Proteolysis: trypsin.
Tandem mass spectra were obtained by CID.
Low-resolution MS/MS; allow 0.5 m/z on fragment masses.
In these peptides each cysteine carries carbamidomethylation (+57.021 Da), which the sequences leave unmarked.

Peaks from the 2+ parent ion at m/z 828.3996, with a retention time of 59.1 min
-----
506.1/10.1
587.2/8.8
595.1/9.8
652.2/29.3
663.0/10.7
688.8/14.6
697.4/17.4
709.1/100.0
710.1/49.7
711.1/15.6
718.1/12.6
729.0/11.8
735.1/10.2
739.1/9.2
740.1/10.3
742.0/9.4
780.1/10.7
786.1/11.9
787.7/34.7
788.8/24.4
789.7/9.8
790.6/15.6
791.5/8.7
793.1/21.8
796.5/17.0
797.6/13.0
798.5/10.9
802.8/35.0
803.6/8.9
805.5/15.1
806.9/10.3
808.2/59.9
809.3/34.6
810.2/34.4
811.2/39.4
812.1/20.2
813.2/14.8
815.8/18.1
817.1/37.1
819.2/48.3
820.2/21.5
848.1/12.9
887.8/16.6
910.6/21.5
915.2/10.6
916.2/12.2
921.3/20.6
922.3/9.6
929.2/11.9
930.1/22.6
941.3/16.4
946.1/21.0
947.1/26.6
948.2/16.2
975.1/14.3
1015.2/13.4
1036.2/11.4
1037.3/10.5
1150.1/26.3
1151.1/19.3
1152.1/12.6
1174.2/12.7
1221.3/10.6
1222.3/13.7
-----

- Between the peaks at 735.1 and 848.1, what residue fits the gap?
  The residue mass of leucine or isoleucine (L/I) is 113.1, which matches the gap of 113.0.

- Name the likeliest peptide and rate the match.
  1. FDATANDIVGGSFDVK, probability 0.99

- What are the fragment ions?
  506.1 is b5, 595.1 is y5, 652.2 is y6, 709.1 is y7, 710.1 is y7 iso1, 718.1 is b7-NH3, 735.1 is b7, 808.2 is y8, 809.3 is y8 iso1, 819.2 is p-H2O 2+, 848.1 is b8, 921.3 is y9, 922.3 is y9 iso1, 1036.2 is y10, 1221.3 is y12

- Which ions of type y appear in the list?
  y5, y6, y7, y8, y9, y10 and y12.